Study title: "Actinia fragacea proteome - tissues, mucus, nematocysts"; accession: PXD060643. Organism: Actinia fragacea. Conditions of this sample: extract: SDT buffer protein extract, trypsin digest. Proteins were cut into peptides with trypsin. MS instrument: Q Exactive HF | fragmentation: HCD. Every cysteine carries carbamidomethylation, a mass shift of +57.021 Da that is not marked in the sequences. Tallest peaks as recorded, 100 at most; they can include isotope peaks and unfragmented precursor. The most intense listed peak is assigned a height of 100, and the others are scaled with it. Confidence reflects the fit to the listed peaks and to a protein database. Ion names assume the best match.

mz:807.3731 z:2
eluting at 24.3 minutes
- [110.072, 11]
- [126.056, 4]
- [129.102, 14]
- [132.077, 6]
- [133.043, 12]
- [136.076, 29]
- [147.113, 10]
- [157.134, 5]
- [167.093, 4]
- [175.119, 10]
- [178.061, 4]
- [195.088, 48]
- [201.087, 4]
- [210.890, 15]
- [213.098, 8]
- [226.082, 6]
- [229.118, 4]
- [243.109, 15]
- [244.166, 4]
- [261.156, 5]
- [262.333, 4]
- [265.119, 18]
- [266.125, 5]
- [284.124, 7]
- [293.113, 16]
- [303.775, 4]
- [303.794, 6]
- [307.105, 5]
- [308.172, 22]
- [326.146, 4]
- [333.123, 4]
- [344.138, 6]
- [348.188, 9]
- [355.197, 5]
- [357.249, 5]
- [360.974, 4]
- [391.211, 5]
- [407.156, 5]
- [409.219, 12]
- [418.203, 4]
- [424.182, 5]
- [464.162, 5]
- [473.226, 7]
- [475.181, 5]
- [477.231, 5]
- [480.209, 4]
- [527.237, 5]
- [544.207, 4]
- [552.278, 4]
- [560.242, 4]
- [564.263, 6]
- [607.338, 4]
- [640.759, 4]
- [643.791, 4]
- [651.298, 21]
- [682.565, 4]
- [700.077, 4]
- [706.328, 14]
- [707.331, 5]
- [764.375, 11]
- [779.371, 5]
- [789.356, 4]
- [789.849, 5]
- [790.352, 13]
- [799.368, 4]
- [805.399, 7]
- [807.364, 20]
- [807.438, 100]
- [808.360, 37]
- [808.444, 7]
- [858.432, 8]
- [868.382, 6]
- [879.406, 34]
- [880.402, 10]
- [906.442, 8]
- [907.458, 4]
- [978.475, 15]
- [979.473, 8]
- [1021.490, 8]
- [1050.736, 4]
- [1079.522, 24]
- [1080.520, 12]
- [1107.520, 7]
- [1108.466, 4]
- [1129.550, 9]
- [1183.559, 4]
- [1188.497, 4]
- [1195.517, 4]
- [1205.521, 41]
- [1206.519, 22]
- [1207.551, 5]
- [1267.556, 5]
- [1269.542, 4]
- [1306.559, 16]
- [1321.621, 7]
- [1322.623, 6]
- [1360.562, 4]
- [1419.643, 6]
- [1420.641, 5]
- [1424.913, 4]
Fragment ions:
* 147.113 = y(1) +K
* 261.156 = y(2) +N
* 348.188 = y(3) +S
* 477.231 = y(4) +E
* 564.263 = y(5) +S
* 651.298 = y(6) +S
* 764.375 = y(7) +L
* 879.406 = y(8) +D
* 978.475 = y(9) +V
* 1079.522 = y(10) +T
* 1321.621 = y(12) +NQ
* 293.113 = b(2) +YE
* 407.156 = b(3) +N
* 129.102 = y(1)-H2O
* 265.119 = a(2)
* 807.364 = precursor²⁺
* 136.076 = imm. Y
* 880.402 = y(8)+i
* 979.473 = y(9)+i
* 1080.520 = y(10)+i
* 1322.623 = y(12)+i
Leading candidate: YENQTVDLSSESNK
Est. probability: 0.99
Formula: C66H104N18O29; Precursor mass error: +6.2 ppm; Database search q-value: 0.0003; Protein match: GRIP and coiled-coil domain-containing protein 2-like (LOC116301995, A0A6P8IJG5); Observed mass: 1612.732 Da; Residues whose order the peaks leave open: Y1-E2